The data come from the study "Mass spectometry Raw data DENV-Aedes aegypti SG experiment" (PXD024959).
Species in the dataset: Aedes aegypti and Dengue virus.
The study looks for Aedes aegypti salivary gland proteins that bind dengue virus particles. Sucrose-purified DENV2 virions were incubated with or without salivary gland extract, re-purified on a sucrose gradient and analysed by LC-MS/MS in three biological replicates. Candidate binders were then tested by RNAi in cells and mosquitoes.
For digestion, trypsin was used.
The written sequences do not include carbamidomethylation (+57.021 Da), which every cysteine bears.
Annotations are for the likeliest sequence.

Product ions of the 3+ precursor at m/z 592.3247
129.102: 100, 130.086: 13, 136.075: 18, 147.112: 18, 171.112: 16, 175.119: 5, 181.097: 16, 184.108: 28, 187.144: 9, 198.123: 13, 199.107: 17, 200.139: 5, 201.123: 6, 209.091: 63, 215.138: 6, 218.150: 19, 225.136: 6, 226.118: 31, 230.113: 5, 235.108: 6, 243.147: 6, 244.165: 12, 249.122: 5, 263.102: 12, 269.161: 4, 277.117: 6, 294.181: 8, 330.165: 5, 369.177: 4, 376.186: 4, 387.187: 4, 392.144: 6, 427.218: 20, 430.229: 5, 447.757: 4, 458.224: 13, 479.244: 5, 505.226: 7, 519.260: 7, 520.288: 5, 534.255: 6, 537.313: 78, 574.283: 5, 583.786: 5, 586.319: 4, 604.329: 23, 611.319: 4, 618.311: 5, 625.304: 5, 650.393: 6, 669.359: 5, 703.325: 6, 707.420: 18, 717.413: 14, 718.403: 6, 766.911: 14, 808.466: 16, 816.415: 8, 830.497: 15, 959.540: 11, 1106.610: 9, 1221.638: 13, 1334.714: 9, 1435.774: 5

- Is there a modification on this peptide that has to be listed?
  No, none to report.

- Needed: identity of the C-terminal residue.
  The residue is arginine (R).

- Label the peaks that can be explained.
  175.119 y1, 604.329 y5, 717.413 y6, 830.497 y7, 959.540 y8, 1106.610 y9, 1221.638 y10, 611.319 y10^2+, 1334.714 y11, 1435.774 y12, 718.403 y12^2+, 766.911 y13^2+, 243.147 b2, 669.359 b6, 816.415 b7, 586.319 b10^2+, 458.224 y4-H2O, 230.113 y4-NH3^2+, 225.136 b2-H2O, 226.118 b2-NH3, 537.313 b5-NH3, 330.165 TLD internal, 376.186 LDF internal, 392.144 DFE internal, 427.218 PTLD internal, 430.229 KTEA internal, 505.226 LDFE internal, 574.283 PTLDF internal, 703.325 PTLDFE internal

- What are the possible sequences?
  NKPTLDFELIKTEAR
Match confidence: 90%

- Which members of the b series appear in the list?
  b2, b6, b7 and b10.

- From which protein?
  Genome polyprotein (A0A2P1M918, Dengue virus), residues 37 to 51.

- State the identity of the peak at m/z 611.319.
  The peak at m/z 611.319 is y10^2+: the last 10 residues (DFELIKTEAR), charge 2+.